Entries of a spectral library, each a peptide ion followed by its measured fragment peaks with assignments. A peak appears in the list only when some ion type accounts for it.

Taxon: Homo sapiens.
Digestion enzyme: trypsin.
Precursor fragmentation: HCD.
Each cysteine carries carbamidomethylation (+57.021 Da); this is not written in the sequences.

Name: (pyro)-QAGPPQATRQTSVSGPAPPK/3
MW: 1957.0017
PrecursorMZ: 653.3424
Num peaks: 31
101.071 20 immonium Q
129.103 33 y1-H2O
130.086 12 y1-NH3
145.060 11 internal SG
147.113 24 y1
155.081 25 a2
226.155 15 y2-H2O
244.165 27 y2
309.155 27 a4
323.173 11 internal PPQ
323.208 12 y3-H2O
337.151 31 b4
341.218 100 y3
566.329 20 y6
573.644 35 y17+++
612.833 12 y12++
633.294 11 b7
663.359 19 y13++
690.358 12 y14-NH3++
698.884 48 y14++
752.425 19 y8
754.391 15 y15-NH3++
762.904 17 y15++
763.405 21 y15++ M+1
802.424 14 y16-H2O++
802.924 16 y16-NH3++
811.435 77 y16++
839.466 29 y9
890.440 11 b9
940.507 10 y10
1188.557 13 b12-H2O
ID confidence: 0.99

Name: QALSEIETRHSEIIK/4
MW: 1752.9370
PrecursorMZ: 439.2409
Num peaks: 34
101.071 11 a1
102.055 32 immonium E
110.071 19 immonium H
129.102 55 y1-H2O
130.086 50 y1-NH3
147.113 63 y1
172.108 13 a2
173.128 16 internal LS-CO
182.093 25 b2-H2O
183.076 17 b2-NH3
189.087 49 internal SE-CO
199.071 10 internal SE-H2O
201.123 9 internal LS
217.081 39 internal SE
260.196 32 y2
296.157 11 b3-NH3
330.165 12 internal LSE
373.281 13 y3
382.208 17 b4-H2O
409.234 18 y10+++
434.740 14 p-H2O++++
434.988 16 p-NH3++++
481.258 20 y12+++
481.594 23 y12+++ M+1
492.285 65 y8++
511.250 60 b5-H2O
547.799 31 y9-H2O++
556.805 100 y9++
589.354 11 y5
613.348 100 y10++
668.866 13 y11-H2O++
677.869 29 y11++
682.329 13 b12-H2O++
721.384 62 y12++
ID confidence: 0.99

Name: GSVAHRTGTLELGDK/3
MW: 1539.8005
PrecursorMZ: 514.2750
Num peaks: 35
102.055 8 immonium E
110.071 16 immonium H
117.066 8 a2
129.102 50 y1-H2O
130.086 24 y1-NH3
143.118 5 internal VA-CO
145.061 13 b2
147.113 33 y1
159.113 11 internal SV-CO
171.113 5 internal VA
187.108 7 internal SV
209.103 5 internal AH
226.118 38 b3-H2O
244.129 12 b3
262.140 10 y2
319.161 18 y3
432.245 21 y4
433.232 14 y12+++
434.224 5 b9++
466.255 19 y13+++
495.266 9 y14+++
508.270 19 p-H2O+++
543.274 4 y5-H2O
545.301 13 y10++
546.286 5 b11-H2O++
555.286 11 b11++
561.289 7 y5
604.822 5 y11-H2O++
605.320 6 y11-H2O++ M+1
611.827 4 b12++
613.827 54 y11++
640.337 13 b13++
649.346 100 y12++
697.848 5 b14++
698.880 28 y13++
ID confidence: 0.99

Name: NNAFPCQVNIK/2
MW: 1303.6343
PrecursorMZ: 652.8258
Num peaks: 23
120.081 26 immonium F
129.102 33 y1-H2O
130.086 11 y1-NH3
147.113 20 y1
201.099 6 a2
212.066 17 b2-NH3
229.093 79 b2
260.197 6 y2
283.102 18 b3-NH3
300.129 82 b3
374.239 10 y3
386.145 14 internal PCQ
429.725 13 y7++
473.311 6 y4
485.217 7 internal PCQV
503.262 5 y8++
601.360 5 y5
712.342 11 internal PCQVNI
761.395 8 y6
841.412 5 y7-NH3
858.448 100 y7
1005.515 24 y8
1076.549 6 y9
ID confidence: 0.99

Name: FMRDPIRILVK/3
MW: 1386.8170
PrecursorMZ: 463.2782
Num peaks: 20
120.081 51 immonium F
129.102 79 y1-H2O
130.086 71 y1-NH3
147.113 64 y1
246.181 12 y2
251.121 5 a2
275.626 5 b4++
367.244 4 internal PIR
419.797 76 y7++
435.216 4 b3
450.230 6 b7-NH3++
458.744 23 b7++
515.287 25 b8++
546.848 5 y9-NH3++
550.243 100 b4
571.828 87 b9++
593.413 18 internal PIRIL
621.362 50 b10++
692.480 24 internal PIRILV
741.528 5 y6
ID confidence: 0.99

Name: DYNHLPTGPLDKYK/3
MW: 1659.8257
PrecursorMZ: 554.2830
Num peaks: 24
110.071 62 immonium H
129.102 100 y1-H2O
130.086 15 y1-NH3
136.076 39 immonium Y
147.113 24 y1
251.102 67 a2
310.176 25 y2
365.192 22 internal NHL
373.216 11 y6-H2O++
382.221 57 y6++
410.730 33 y7++
438.273 22 y3
454.265 11 internal PLDK
502.204 19 a4
530.199 45 b4
615.290 24 a5
643.282 84 b5
666.384 36 y5
763.435 38 y6
820.455 44 y7
880.394 13 b8-H2O
898.403 16 b8
921.505 18 y8
1018.554 19 y9
ID confidence: 0.99